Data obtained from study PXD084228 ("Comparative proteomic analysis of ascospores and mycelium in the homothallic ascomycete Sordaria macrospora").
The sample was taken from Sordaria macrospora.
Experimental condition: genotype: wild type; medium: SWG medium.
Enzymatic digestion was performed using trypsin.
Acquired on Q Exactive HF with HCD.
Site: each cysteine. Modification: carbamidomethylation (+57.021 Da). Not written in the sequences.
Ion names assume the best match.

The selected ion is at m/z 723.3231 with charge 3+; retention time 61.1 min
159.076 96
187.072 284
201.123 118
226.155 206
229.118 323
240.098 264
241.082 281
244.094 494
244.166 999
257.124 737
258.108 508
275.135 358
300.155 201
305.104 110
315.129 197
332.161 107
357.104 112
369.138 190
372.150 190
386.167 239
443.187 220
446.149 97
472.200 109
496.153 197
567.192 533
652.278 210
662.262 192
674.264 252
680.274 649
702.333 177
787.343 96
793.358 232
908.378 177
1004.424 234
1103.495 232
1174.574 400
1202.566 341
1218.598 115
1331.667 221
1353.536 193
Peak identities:
275.14 y2 +QQ
702.33 y6
496.15 b4
567.19 b5 +A
680.27 b6 +I
793.36 b7 +L
908.38 b8 +D
1353.54 b13
257.12 y2-H2O
258.11 y2-NH3
386.17 y3-NH3
662.26 b6-H2O
652.28 a6
244.09 internal DAG
300.16 internal LDA
315.13 internal ADQ
332.16 internal M(ox)AI
372.15 internal DQQ
443.19 internal ADQQ
Ranked matches: {"CSTM(ox)AILDAGDSDILADQQQ": "90%"}
Modified residues: oxidation on M4 | Formula: C86H142N24O37S2 | Error: +3.0 ppm | Backbone bonds with an ion: 8 of 19 | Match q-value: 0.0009 | Protein match: Ribosomal protein eL8/eL30/eS12/Gadd45 domain-containing protein (SMACR_05515, A0A8S8ZXR1)